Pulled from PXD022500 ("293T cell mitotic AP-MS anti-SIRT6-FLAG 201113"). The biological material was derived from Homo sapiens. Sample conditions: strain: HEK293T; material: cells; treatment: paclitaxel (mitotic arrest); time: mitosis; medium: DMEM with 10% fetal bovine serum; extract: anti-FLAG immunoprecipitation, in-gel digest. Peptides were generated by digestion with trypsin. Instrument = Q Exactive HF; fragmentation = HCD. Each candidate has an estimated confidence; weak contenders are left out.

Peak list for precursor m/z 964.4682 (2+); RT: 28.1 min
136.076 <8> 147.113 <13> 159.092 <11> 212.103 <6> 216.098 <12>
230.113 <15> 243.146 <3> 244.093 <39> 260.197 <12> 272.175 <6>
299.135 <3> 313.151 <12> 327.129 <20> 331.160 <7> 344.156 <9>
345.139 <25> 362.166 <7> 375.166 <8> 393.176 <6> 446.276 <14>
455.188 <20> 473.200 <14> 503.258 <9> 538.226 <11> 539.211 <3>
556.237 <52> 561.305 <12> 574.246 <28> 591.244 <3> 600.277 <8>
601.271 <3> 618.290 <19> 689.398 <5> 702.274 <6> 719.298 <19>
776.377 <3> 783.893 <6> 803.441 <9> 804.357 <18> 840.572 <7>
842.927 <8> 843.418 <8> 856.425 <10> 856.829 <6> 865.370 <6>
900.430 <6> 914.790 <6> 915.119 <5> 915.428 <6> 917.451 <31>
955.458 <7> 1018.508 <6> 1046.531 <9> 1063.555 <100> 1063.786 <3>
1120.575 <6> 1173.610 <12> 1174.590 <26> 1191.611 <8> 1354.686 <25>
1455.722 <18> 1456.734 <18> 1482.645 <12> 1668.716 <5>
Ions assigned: 147.113 (y1), 260.197 (y2), 446.276 (y3), 561.305 (y4), 689.398 (y5), 803.441 (y6), 1063.555 (y8), 1191.611 (y9), 1354.686 (y10), 1455.722 (y11), 842.927 (y13(2+)), 900.430 (y14(2+)), 244.093 (b2), 345.139 (b3), 473.200 (b4), 574.246 (b5), 865.370 (b7), 1482.645 (b12), 1668.716 (b13), 1046.531 (y8-NH3), 1173.610 (y9-H2O), 1174.590 (y9-NH3), 783.893 (y12-NH3(2+)), 327.129 (b3-H2O), 455.188 (b4-H2O), 556.237 (b5-H2O), 719.298 (b6-H2O), 216.098 (a2), 955.458 (prec-H2O(2+)), 212.103 (TQ-H2O internal), 230.113 (TQ internal), 243.146 (NK internal), 313.151 (TQT-H2O internal), 331.160 (TQT internal), 375.166 (PYN internal), 393.176 (QTY internal), 503.258 (PYNK internal), 618.290 (PYNKD internal), 136.076 (immonium Y), 159.092 (immonium W), 1456.734 (y11 iso1)
Candidates:
1) (cam)-ADTQTYQPYNKDWIK	fairly high
PTMs: carbamidomethylation on the N-terminus | Molecular formula: C87H126N22O28 | Monoisotopic mass: 1926.9112 Da | Precursor mass error: +5.5 ppm | Bond coverage: 13 of 14 | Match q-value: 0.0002 | From protein: Enhancer of rudimentary homolog (ERH, P84090) | Location: 74-88 | Taxon: Homo sapiens | Precursor neutral mass: 1926.922 Da | Order not shown by the fragments: P8-Y9